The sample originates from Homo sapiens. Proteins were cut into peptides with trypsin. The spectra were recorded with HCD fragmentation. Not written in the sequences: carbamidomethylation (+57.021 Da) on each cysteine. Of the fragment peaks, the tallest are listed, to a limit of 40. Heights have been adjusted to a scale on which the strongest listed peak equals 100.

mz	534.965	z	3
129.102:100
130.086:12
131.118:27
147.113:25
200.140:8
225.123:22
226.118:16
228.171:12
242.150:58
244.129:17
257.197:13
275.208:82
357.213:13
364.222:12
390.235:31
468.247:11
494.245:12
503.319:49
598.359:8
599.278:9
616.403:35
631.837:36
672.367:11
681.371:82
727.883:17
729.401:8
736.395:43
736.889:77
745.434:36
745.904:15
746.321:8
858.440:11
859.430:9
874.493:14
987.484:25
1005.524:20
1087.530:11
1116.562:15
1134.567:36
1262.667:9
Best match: IQVKEMEELLDKK (99%)
Modified residues: none
Intensity explained: 84%
Source protein: Coiled-coil domain-containing protein 102B (CCDC102B, Q68D86)
Position in protein: 385-397
What each peak is:
mz,ion
129.102,y1-H2O
130.086,y1-NH3
147.113,y1
225.123,b2-NH3
228.171,int VK
242.150,b2
244.129,int DK
257.197,y2-H2O
275.208,y2
357.213,int VKE
364.222,y6-H2O²⁺
390.235,y3
494.245,b8²⁺
503.319,y4
598.359,b5
616.403,y5
631.837,y10²⁺
672.367,y11-H2O²⁺
681.371,y11²⁺
729.401,b6
736.395,y12-H2O²⁺
736.889,y12-NH3²⁺
858.440,b7
874.493,y7
987.484,b8
1005.524,y8
1116.562,y9-H2O
1134.567,y9
1262.667,y10